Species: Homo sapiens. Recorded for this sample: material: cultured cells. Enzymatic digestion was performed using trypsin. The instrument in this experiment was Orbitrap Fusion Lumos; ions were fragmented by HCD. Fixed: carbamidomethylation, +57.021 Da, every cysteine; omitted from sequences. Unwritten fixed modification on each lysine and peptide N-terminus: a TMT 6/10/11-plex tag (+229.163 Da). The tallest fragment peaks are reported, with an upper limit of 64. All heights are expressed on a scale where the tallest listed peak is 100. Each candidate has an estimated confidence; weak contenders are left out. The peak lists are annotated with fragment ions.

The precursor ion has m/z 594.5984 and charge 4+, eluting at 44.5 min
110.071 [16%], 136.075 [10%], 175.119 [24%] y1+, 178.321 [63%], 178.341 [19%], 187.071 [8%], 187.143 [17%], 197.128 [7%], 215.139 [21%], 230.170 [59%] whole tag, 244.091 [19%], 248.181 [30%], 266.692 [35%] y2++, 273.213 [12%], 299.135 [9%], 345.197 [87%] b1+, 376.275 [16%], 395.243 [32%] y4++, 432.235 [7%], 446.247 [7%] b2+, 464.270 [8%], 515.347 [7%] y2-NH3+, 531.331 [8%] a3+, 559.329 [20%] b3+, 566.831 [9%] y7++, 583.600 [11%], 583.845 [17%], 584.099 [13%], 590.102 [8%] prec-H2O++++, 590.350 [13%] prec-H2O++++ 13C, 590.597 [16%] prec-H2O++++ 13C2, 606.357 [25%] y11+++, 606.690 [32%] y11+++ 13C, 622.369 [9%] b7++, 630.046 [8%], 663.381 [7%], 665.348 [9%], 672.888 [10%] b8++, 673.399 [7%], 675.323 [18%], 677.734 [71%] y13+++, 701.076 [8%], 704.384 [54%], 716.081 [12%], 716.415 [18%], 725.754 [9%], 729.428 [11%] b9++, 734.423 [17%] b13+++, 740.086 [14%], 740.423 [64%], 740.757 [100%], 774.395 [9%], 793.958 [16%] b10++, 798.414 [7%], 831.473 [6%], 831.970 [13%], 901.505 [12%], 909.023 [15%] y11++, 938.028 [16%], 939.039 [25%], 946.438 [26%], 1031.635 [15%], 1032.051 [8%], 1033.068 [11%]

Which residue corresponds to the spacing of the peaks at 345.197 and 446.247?
The distance between the peaks is 101.050, which fits the residue mass of threonine (T), 101.048.

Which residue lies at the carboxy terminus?
Arginine, R.

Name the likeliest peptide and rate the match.
N[Deamidated]TLPTKETIEQEKR (confidence 99%)

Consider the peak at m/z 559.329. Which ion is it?
m/z 559.329 is assigned as b3+, that is, the first 3 residues (NTL), charge 1+.

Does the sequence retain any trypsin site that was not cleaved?
2; cleavage was missed after K6 and K13.

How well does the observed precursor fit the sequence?
The expected m/z is 594.5992, making the error -1.3 ppm.